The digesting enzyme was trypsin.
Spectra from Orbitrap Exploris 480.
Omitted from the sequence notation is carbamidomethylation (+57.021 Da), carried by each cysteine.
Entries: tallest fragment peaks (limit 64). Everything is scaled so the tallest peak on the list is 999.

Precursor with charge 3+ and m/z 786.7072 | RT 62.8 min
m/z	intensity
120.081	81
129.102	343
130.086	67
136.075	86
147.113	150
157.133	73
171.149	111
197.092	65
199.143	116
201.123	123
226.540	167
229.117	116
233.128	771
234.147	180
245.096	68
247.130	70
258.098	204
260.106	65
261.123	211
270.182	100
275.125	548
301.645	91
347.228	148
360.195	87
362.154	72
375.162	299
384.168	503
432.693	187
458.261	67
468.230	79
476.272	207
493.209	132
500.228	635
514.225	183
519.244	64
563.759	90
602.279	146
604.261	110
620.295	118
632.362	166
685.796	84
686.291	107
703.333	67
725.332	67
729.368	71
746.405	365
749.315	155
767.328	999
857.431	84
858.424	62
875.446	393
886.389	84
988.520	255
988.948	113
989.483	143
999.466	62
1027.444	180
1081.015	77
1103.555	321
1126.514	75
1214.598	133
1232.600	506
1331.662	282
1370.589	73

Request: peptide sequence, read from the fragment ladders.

The uncharged mass of the precursor at m/z 786.7072 (3+) is 2357.100 Da.

In the y series, reading runs from the C-terminus and begins at water plus a proton (19.018):
y1 147.113: +128.095 = K
y2 234.147: +87.034 = S
y3 347.228: +113.081 = L/I
y4 476.272: +129.044 = E
y ion 632.362: +156.090 = a gap (could be R, or G + V, in either order)
y ion 746.405: +114.043 = N
y ion 875.446: +129.041 = E
y ion 988.520: +113.074 = L/I
y ion 1103.555: +115.035 = D
y ion 1232.600: +129.045 = E
y ion 1331.662: +99.062 = V
From the last y ion to the whole peptide (MH+): 1026.45 = an unread stretch

b series, N-terminal end first, starting from the mass of a proton (1.007):
b2 275.125: +274.118 = a mass that would fit H + H
b4 519.244: +244.119 = a gap (could be F + P, or L/I + M, in either order)
b5 620.295: +101.051 = T
b6 767.328: +147.033 = M(+15.99)
b8 1027.444: +260.116 = a gap (could be L/I + M(+15.99), or P + Y, in either order)
b9 1126.514: +99.070 = V
b11 1370.589: +244.075 = a gap (could be D + E, or M(+15.99) + P, in either order)

That gives [gap 274.118][gap 244.119]TM(ox)[gap 260.116]VEDLEN[gap 156.090]ELSK; these steps do not settle the rest. L = Leu or Ile.

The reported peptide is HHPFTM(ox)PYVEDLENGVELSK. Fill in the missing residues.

HH weighs 274.118, for the gap of 274.118.
PF weighs 244.121, for the gap of 244.119.
PY weighs 260.116, for the gap of 260.116.
GV weighs 156.090, for the gap of 156.090.
Peptide mass: 2357.100 Da (calculated).

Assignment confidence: 99%
Assignments: y1 = 147.113, y2 = 234.147, y3 = 347.228, y4 = 476.272, y6 = 632.362, y7 = 746.405, y8 = 875.446, y9 = 988.520, y10 = 1103.555, y11 = 1232.600, y12 = 1331.662, b2 = 275.125, b4 = 519.244, b5 = 620.295, b6 = 767.328, b6++ = 384.168, b7++ = 432.693, b8 = 1027.444, b8++ = 514.225, b9 = 1126.514, b9++ = 563.759, b11 = 1370.589, b11++ = 685.796, y1-H2O = 129.102, y1-NH3 = 130.086, y4-H2O = 458.261, y8-H2O = 857.431, y8-NH3 = 858.424, y11-H2O = 1214.598, b5-H2O = 602.279, b5-H2O++ = 301.645, b6-CH4SO = 703.333, b6-H2O = 749.315, b6-H2O++ = 375.162, a2 = 247.130, internal-LS = 201.123, internal-VE = 229.117, internal-PY-CO = 233.128, internal-M(ox)P = 245.096, internal-PY = 261.123, internal-PFTM(ox) = 493.209, internal-PYVED = 604.261, immonium F = 120.081, immonium Y = 136.075